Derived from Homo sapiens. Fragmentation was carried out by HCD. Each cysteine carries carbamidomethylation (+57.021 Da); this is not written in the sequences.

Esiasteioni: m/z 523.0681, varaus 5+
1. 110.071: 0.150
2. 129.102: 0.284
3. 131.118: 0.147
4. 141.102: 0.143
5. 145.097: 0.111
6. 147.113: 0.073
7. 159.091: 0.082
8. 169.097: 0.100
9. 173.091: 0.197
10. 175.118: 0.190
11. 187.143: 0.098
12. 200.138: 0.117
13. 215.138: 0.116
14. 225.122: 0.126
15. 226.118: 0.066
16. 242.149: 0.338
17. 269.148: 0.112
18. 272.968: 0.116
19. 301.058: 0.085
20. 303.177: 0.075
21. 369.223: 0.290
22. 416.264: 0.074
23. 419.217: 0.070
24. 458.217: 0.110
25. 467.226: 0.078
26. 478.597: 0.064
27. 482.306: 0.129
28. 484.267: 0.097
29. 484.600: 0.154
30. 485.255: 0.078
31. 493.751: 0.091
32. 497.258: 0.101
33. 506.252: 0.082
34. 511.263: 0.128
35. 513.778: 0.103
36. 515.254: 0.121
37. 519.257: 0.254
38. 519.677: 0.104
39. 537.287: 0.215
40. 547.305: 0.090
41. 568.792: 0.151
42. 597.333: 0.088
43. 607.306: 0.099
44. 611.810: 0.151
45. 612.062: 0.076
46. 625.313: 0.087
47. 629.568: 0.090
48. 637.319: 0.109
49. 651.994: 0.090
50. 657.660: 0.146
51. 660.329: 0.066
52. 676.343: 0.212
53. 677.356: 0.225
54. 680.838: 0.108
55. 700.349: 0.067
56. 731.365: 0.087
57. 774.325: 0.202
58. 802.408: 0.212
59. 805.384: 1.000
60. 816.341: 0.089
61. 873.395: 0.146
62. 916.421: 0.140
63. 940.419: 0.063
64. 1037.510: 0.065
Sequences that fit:
1. PAGTWKPGTAGNISHVAEGDKPQHR | 99%
Mods: none; Formula: C113H175N37O35; Calculated mass: 2610.3051 Da; Mass error: -0.4 ppm; Intensity explained: 23%; Backbone bonds with an ion: 11 of 24; Taxon: Homo sapiens; Order taken from the database: P1-A2, T4-K6, G8-I13, A17-E18, G19-K21, P22-H24
Peak labels: 519.257 is y9^2, 537.287 is y4, 175.118 is y1, 568.792 is y10^2, 110.071 is immonium H, 657.660 is y19^3, 141.102 is a2, 269.148 is y4^2, 637.319 is y11^2, 680.838 is y12^2, 169.097 is b2, 625.313 is y18^3, 159.091 is immonium W, 419.217 is y7^2, 226.118 is b3, 1037.510 is y9